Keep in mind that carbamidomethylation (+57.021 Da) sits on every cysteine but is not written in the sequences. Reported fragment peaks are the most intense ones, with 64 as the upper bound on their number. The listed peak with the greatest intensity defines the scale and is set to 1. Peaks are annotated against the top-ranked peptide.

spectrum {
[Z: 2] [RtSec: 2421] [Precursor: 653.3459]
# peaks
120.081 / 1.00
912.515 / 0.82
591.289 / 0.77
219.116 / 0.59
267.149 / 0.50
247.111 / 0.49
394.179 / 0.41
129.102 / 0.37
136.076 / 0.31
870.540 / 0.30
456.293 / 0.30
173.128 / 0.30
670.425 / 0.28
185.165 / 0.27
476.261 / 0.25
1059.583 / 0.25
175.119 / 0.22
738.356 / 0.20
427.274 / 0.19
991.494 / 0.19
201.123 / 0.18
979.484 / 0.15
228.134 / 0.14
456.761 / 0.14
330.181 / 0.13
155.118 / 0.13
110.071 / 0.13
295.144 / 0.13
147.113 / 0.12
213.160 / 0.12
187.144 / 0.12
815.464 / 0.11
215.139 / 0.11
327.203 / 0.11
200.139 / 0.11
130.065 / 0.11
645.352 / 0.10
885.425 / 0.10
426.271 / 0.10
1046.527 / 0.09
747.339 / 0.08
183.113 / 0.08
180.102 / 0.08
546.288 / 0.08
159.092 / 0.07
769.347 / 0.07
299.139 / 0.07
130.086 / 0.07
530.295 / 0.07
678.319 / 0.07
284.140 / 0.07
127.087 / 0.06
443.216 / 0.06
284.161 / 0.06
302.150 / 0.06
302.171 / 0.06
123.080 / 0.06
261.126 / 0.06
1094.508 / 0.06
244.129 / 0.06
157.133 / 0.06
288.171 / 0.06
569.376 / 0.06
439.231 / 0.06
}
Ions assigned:
y1 +K: 147.11
y5: 546.29
y6 +V: 645.35
y8 +GL: 815.46
y9 +P: 912.52
y9^2: 456.76
y10 +F: 1059.58
y10^2: 530.30
b2 +M(ox)V: 247.11
b3 +F: 394.18
y1-18: 129.10
y1-17: 130.09
y2-18: 200.14
y2-17: 201.12
b2-64: 183.11
b3-64: 330.18
a2: 219.12
FPG internal: 302.15
immonium F: 120.08
Best candidate: M(ox)VFPGLVEQAAK, firm
Modifications: oxidation on M1 | Calculated monoisotopic mass: 1304.6799 Da | Mass error: -2.0 ppm | Explained intensity: 43% | Backbone bonds with an ion: 6 of 11 | Stretches of unproven order: M1-V2, G5-L6, E8-A11

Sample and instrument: The sample was digested using trypsin. Instrument used: Orbitrap Exploris 480. Fragmentation used: HCD.